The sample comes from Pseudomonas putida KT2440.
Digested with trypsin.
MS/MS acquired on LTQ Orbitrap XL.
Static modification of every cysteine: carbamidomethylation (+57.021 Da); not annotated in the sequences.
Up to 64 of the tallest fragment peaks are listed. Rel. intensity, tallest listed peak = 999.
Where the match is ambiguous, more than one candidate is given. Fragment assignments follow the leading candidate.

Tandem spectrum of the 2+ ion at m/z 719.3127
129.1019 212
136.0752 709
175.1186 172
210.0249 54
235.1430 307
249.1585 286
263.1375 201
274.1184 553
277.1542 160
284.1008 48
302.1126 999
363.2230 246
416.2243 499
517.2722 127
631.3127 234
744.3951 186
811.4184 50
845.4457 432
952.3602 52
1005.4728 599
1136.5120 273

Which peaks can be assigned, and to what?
{"302.1126": "b(2)+", "1005.4728": "y(9)+", "274.1184": "a(2)+", "416.2243": "y(4)+", "845.4457": "y(8)+", "1136.5120": "y(10)+", "631.3127": "y(6)+", "744.3951": "y(7)+", "175.1186": "y(1)+", "517.2722": "y(5)+", "284.1008": "b(2)-H2O+"}

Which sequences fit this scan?
DWMCTLNTPGSR, confident, 99%

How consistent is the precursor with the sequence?
By calculation the m/z is 719.3161, which means an error of -4.7 ppm.

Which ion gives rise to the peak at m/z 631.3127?
The ion y(6)+ gives the peak at m/z 631.3127; it corresponds to the last 6 residues (NTPGSR), charge 1+.

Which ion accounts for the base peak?
m/z 302.1126 is b(2)+: the first 2 residues (DW), charge 1+.